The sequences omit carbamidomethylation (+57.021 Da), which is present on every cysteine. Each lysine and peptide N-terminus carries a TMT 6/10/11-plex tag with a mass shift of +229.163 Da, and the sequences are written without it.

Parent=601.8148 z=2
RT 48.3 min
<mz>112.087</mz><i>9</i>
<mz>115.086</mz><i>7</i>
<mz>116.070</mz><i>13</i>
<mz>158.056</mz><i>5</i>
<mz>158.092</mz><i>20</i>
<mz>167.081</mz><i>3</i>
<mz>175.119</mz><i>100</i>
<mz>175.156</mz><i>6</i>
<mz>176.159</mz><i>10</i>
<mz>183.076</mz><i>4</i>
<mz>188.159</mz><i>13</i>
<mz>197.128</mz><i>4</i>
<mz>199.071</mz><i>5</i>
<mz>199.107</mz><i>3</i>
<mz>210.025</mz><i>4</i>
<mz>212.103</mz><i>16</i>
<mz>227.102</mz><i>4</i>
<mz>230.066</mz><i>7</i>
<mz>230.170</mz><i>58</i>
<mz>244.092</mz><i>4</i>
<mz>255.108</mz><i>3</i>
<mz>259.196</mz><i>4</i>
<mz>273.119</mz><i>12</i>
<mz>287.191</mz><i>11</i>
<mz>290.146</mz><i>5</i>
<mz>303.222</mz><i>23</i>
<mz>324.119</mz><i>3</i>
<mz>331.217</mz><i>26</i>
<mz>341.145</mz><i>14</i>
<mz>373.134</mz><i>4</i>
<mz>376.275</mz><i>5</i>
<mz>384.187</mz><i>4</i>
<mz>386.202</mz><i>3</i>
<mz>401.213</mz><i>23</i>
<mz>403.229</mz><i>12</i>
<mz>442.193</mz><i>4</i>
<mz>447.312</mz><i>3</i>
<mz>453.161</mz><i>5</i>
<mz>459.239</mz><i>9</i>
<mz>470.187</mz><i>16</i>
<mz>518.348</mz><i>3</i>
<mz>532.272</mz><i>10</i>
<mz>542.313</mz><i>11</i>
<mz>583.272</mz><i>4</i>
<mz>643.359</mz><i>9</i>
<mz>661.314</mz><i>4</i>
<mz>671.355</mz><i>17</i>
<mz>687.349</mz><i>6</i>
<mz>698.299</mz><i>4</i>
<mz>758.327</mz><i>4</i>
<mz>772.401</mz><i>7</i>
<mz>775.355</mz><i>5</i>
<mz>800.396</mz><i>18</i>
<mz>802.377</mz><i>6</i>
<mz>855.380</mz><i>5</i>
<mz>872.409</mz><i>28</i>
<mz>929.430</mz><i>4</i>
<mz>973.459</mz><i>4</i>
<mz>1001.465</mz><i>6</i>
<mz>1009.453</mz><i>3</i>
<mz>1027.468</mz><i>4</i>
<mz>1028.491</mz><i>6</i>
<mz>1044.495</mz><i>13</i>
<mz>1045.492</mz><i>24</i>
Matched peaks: 175.119: y1 +R, 290.146: y2 +D, 403.229: y3 +I, 532.272: y4 +E, 661.314: y5 +E, 775.355: y6 +N, 872.409: y7 +P, 331.217: b1 +T, 542.313: b3 +PN, 671.355: b4 +E, 800.396: b5 +E, 158.092: y1-17, 273.119: y2-17, 386.202: y3-17, 758.327: y6-17, 855.380: y7-17, 303.222: a1, 643.359: a4, 772.401: a5, 212.103: int. PN, 244.092: int. NE, 341.145: int. PNE, 373.134: int. NEE, 470.187: int. PNEE, 583.272: int. PNEEI, 698.299: int. PNEEID, 112.087: imm R-17, 230.170: intact tag
Best match: TPNEEIDR
ID confidence: 99%
Modifications: only the fixed ones; Molecular formula: C47[13C]4H84N13[15N]O19; Explained intensity: 65%; Backbone bonds with an ion: 7 of 7; Protein's organism: Homo sapiens

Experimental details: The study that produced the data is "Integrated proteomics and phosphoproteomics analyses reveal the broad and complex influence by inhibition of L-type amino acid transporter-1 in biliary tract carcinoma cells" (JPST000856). The sample was taken from Homo sapiens. Sample details: strain: KKU-213; material: biliary tract cancer cells; extract: whole proteome. Digestion of the proteins employed trypsin. The instrument in this experiment was Q Exactive.